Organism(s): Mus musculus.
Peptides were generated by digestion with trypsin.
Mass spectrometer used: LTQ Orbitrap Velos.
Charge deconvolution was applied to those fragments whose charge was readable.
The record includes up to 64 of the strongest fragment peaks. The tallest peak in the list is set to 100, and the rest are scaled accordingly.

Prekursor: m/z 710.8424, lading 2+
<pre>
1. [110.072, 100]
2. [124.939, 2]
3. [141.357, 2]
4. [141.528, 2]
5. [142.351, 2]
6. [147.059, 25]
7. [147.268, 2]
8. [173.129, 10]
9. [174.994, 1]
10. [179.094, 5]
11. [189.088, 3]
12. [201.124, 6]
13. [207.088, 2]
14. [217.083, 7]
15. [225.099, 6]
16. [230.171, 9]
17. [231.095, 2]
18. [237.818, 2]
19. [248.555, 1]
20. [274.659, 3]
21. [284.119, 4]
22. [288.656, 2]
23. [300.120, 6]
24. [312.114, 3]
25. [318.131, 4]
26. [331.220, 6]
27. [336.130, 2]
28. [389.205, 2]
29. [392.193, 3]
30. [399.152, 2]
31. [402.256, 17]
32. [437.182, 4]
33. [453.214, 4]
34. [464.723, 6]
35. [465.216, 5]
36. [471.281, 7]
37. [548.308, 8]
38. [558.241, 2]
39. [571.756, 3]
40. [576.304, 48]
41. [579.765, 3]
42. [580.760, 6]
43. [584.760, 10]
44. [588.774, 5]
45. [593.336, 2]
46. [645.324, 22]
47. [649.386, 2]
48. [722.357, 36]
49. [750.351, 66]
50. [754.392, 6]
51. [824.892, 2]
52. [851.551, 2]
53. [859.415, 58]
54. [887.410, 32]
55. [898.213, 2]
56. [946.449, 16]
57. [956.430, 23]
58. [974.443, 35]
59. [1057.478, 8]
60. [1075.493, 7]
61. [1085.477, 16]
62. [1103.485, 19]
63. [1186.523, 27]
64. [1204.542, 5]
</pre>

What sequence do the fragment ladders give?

The precursor at m/z 710.8424, charge 2+, has a neutral mass of 1419.670 Da.

Take a proton (1.007) as the start and read the b series from the N-terminus:
b1 331.220: +330.213 = T with the terminal +229.16
b2 402.256: +71.036 = A
b3 576.304: +174.048 = C(+71.04)
b4 750.351: +174.047 = C(+71.04)
b5 887.410: +137.059 = H
b6 974.443: +87.033 = S
b7 1103.485: +129.042 = E
b8 1204.542: +101.057 = T
Delta mass, final b ion to full peptide (MH+ minus water): 198.12 = possibly V + V

These singly charged ions give only part of the sequence: [TMT6plex]-TAC[Propionamide]C[Propionamide]HSET[198.12].

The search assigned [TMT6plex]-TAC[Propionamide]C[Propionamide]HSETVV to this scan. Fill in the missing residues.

198.12 = VV (calculated 198.137)
Peptide mass: 1419.669 Da (calculated).

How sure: very high
Matched peaks:
H immonium 110.072
int TV-CO 173.129
int SE-CO 189.088
int TV 201.124
int HS-H2O 207.088
int SE 217.083
int HS 225.099
whole tag 230.171
int C[Propionamide]H-CO 284.119
int SET-H2O 300.120
int C[Propionamide]H 312.114
int SET 318.131
b1+ 331.220
b2+ 402.256
a3+ 548.308
b3+ 576.304
a4+ 722.357
b4+ 750.351
a5+ 859.415
b5+ 887.410
a6+ 946.449
b6-H2O+ 956.430
b6+ 974.443
a7+ 1075.493
b7-H2O+ 1085.477
b7+ 1103.485
b8-H2O+ 1186.523
b8+ 1204.542